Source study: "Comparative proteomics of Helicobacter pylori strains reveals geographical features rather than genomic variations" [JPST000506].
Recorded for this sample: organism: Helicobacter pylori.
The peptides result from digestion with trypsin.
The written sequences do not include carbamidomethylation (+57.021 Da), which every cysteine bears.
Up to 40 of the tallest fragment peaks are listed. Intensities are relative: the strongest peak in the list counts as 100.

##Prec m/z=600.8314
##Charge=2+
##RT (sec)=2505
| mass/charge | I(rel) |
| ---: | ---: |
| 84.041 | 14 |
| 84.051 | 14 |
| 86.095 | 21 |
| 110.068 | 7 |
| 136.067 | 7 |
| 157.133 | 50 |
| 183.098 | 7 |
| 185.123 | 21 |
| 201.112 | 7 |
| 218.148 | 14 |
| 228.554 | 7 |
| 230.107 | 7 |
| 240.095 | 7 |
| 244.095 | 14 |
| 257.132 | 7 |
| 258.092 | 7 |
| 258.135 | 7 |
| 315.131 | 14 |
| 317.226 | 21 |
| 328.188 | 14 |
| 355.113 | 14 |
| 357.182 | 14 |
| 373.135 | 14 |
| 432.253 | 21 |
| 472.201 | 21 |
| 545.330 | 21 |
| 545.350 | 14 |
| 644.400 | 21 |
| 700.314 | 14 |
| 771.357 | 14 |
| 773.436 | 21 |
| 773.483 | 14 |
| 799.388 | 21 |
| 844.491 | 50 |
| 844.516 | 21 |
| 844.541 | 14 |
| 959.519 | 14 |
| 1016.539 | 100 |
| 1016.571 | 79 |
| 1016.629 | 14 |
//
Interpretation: AIGN[Deamidated]AEVIDVAK (secure)
Elemental formula: C52H89N13O19 | Calculated monoisotopic mass: 1199.6398 Da | Explained intensity: 51% | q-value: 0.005 | From protein: Flavodoxin (fldA, Q9ZK53) | Residues: 25-36 | Protein's organism: Helicobacter pylori | Observed mass: 1199.648 Da
Matched peaks: 86.095 imm(L/I), 157.133 a2, 218.148 y2, 244.095 internal-GN[Deamidated]A, 317.226 y3, 328.188 internal-VID, 357.182 b4, 432.253 y4, 545.330 y5, 644.400 y6, 773.436 y7, 844.491 y8, 959.519 y9, 1016.539 y10